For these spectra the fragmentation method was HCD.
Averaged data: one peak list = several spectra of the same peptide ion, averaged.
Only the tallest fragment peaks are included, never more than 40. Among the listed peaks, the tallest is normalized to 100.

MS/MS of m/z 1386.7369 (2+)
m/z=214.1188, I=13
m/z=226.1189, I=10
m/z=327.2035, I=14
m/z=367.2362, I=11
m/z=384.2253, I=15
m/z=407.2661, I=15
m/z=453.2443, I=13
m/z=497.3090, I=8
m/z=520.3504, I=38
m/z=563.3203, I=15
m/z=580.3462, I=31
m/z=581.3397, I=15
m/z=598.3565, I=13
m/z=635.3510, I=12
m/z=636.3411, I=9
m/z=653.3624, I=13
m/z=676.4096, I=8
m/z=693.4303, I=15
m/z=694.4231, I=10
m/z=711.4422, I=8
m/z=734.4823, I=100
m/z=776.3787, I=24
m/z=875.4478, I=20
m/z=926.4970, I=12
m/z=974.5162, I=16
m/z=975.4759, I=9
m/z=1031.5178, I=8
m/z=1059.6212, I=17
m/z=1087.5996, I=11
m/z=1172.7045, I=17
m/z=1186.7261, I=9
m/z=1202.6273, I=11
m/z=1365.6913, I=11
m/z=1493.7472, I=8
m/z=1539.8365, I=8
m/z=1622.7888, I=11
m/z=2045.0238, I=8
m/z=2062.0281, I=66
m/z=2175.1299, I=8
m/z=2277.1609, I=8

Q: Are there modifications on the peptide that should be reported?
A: Modifications to report: none.

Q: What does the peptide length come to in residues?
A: Peptide length = 25 residues.

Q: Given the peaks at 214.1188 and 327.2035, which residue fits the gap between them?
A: The separation is 113.0847, consistent with leucine or isoleucine (L/I) at residue mass 113.0841.

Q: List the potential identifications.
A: NVLGLTLPQTLEQYDIVVTQDDAVK (0.99)

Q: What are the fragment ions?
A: 2062.0281 is y(18), 580.3462 is b(6)-18, 776.3787 is y(7), 875.4478 is y(8), 974.5162 is y(9), 384.2253 is b(4), 693.4303 is b(7)-18, 581.3397 is b(6)-18 M+1, 327.2035 is b(3), 598.3565 is b(6), 214.1188 is b(2), 1622.7888 is y(14), 1087.5996 is y(10), 1202.6273 is y(11), 1365.6913 is y(12), 226.1189 is int(PQ), 694.4231 is b(7)-18 M+1, 1031.5178 is y(18)^2, 2045.0238 is y(18)-17, 711.4422 is b(7), 2175.1299 is y(19), 1493.7472 is y(13), 497.3090 is b(5)

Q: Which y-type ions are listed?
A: y7, y8, y9, y10, y11, y12, y13, y14, y18 and y19.

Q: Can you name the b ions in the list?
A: b2, b3, b4, b5, b6 and b7.